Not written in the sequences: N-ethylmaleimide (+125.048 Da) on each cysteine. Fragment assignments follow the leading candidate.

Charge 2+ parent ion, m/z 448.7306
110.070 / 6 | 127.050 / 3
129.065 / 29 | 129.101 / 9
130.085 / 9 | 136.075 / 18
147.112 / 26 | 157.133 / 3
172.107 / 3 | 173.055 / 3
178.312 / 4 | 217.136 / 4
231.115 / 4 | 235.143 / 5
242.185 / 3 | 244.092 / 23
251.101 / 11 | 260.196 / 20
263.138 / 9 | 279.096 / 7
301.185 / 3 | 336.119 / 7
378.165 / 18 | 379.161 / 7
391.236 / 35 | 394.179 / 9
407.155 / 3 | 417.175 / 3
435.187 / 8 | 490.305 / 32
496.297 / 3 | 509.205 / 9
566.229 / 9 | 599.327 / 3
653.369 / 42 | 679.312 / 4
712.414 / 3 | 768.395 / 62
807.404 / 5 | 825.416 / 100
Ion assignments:
129.065  b2
129.101  y1-H2O
130.085  y1-NH3
136.075  immonium Y
147.112  y1
173.055  GD internal
231.115  VM internal
235.143  YV-CO internal
242.185  y2-H2O
244.092  b3
251.101  DY-CO internal
260.196  y2
263.138  YV internal
279.096  DY internal
336.119  GDY internal
378.165  DYV internal
379.161  a4
391.236  y3
394.179  YVM internal
407.155  b4
435.187  GDYV internal
490.305  y4
509.205  DYVM internal
653.369  y5
768.395  y6
807.404  y7-H2O
825.416  y7
Top hit: AGDYVMIK (0.99)
Mods: none; Calculated monoisotopic mass: 895.4473 Da; Intensity explained: 91%; Cleavages seen: 7 of 7; Precursor neutral mass: 895.447 Da

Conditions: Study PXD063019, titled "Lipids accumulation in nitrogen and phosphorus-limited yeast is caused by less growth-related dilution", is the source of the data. The study covers Yarrowia lipolytica and Rhodotorula toruloides. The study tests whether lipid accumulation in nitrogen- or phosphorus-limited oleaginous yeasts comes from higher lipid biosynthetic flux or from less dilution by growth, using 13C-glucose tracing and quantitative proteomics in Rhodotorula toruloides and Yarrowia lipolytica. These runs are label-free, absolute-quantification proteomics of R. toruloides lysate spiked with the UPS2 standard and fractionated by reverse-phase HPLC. The digesting enzyme was trypsin. These are HCD spectra.